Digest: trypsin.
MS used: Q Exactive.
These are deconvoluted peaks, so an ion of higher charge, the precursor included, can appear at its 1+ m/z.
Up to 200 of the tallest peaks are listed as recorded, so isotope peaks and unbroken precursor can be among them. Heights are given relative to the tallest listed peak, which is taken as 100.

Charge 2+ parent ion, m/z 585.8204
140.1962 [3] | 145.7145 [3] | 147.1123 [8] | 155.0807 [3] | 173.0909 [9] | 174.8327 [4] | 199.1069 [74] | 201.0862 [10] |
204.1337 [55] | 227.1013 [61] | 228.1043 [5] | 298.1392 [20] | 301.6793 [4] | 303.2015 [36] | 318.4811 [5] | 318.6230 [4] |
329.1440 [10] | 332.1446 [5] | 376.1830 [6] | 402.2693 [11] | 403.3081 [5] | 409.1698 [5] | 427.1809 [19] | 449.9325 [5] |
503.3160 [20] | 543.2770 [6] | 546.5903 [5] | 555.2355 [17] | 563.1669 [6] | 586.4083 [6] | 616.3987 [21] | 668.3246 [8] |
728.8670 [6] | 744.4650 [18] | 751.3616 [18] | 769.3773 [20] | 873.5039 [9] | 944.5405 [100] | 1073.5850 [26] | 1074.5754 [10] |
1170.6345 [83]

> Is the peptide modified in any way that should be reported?
No, there is none to report.

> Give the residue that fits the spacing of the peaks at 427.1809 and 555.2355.
The spacing comes out at 128.0546. That corresponds to glutamine (Q), residue mass 128.0586.

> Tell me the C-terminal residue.
It is lysine (K).

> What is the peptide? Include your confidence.
PEAEQLTVVGK
Estimated confidence: 99%
Also possible: -

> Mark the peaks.
147.1123 is y1, 204.1337 is y2, 303.2015 is y3, 402.2693 is y4, 503.3160 is y5, 616.3987 is y6, 744.4650 is y7, 873.5039 is y8, 944.5405 is y9, 1073.5850 is y10, 227.1013 is b2, 298.1392 is b3, 427.1809 is b4, 555.2355 is b5, 668.3246 is b6, 769.3773 is b7, 409.1698 is b4-H2O, 751.3616 is b7-H2O, 199.1069 is a2, 1170.6345 is parent, 173.0909 is internal EA-CO, 201.0862 is internal EA, 329.1440 is internal AEQ, 228.1043 is b2 iso1

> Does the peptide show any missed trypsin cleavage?
Zero missed sites.

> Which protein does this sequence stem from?
Serine/threonine-protein kinase/endoribonuclease IRE2 (ERN2, Q76MJ5), residues 507 to 517.